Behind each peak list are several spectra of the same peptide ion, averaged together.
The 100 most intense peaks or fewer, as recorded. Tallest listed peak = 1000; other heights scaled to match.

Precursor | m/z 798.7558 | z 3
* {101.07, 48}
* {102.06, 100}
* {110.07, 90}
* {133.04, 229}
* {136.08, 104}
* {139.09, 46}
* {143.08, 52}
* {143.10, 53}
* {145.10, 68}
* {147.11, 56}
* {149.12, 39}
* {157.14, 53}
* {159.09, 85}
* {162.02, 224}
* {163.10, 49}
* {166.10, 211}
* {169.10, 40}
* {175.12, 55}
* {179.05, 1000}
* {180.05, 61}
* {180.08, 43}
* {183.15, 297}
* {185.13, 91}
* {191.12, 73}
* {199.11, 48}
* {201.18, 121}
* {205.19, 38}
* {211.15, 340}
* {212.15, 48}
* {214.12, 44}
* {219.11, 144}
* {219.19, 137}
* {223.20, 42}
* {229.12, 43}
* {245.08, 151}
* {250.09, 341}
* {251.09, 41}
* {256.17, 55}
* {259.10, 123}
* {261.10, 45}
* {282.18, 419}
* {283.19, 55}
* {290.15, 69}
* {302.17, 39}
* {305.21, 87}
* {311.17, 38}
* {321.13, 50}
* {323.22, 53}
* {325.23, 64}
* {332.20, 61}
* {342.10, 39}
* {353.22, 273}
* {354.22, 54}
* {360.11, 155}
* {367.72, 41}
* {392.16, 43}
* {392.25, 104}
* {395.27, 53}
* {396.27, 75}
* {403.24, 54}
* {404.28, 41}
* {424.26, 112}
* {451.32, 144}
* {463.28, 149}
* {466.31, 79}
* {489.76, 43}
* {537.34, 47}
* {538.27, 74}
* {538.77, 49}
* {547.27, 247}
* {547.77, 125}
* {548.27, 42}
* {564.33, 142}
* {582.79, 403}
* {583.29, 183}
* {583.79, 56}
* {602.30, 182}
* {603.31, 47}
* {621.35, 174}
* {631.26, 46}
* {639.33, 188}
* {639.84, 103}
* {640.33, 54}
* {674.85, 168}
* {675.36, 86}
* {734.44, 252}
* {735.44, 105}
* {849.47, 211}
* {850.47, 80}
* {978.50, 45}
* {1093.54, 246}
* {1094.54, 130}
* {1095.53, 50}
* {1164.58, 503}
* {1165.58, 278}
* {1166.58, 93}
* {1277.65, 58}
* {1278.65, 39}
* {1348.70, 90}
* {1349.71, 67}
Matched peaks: 179.05 y1 | 250.09 y2 | 321.13 y3 | 392.16 y4 | 602.30 y6 | 392.25 b1 | 463.28 b2 | 564.33 b3 | 621.35 b4 | 734.44 b5 | 849.47 b6 | 978.50 b7 | 1093.54 b8 | 1164.58 b9 | 1277.65 b10 | 1348.70 b11 | 214.12 internal AAA | 256.17 internal ALA | 282.18 internal PLA | 290.15 internal AFA | 332.20 internal LAF | 342.10 internal DED-H2O | 353.22 internal PLAA | 360.11 internal DED | 395.27 internal ALLP | 403.24 internal ALAF | 424.26 internal PLAAA | 102.06 imm. E | 133.04 imm. C(cam) | 305.21 tag ion | 180.05 y1 13C | 251.09 y2 13C | 283.19 internal PLA 13C | 354.22 internal PLAA 13C | 603.31 y6 13C | 735.44 b5 13C | 850.47 b6 13C | 1094.54 b8 13C | 1095.53 b8 13C2 | 1165.58 b9 13C | 1166.58 b9 13C2 | 1278.65 b10 13C | 1349.71 b11 13C
Call: (itraq8)-SATGLDEDALAFALLPLAAAC(cam)
Conf.: 0.99
Next best: none
Modified residues: an iTRAQ 8-plex tag on the N-terminus and carbamidomethylation on C21; Formula: C99[13C]7H172N25[15N]O34S; Calculated mass: 2393.2455 Da; Intensity explained: 54%; Protein: Cytidine deaminase (cdd, P0ABF6); Protein positions: 43-63; Species: Escherichia coli

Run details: The sample comes from Escherichia coli. The experiment used HCD for fragmentation.